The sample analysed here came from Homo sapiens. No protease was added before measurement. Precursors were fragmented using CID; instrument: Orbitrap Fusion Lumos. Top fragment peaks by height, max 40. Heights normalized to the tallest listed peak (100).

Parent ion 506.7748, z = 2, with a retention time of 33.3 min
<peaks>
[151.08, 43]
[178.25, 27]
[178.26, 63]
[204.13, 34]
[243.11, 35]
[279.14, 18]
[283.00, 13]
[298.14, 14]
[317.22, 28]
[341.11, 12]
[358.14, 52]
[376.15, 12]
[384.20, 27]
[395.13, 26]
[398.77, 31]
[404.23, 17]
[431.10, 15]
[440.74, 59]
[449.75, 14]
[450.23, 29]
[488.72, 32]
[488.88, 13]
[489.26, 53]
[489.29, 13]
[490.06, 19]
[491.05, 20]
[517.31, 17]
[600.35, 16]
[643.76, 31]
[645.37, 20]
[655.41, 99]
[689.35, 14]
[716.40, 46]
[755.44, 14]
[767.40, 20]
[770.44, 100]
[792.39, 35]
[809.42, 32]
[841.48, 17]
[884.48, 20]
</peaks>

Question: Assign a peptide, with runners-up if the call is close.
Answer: NGADPQLLGK (prob. 99%)

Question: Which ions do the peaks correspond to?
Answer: y2 204.13, y3 317.22, y6 655.41, y7 770.44, y8 841.48, y9²⁺ 449.75, b3 243.11, b4 358.14, b8 809.42, y9-H2O²⁺ 440.74, b4-NH3 341.11, b8-NH3 792.39

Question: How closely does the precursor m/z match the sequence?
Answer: Computed m/z 506.7747, giving +0.1 ppm error.

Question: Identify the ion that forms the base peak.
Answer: That's y7 at m/z 770.44, in other words the last 7 residues (DPQLLGK), charge 1+.

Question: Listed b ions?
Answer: b3, b4 and b8.

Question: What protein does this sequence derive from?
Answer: Ankyrin repeat family A protein 2 (ANKRA2, Q9H9E1), residues 204 to 213.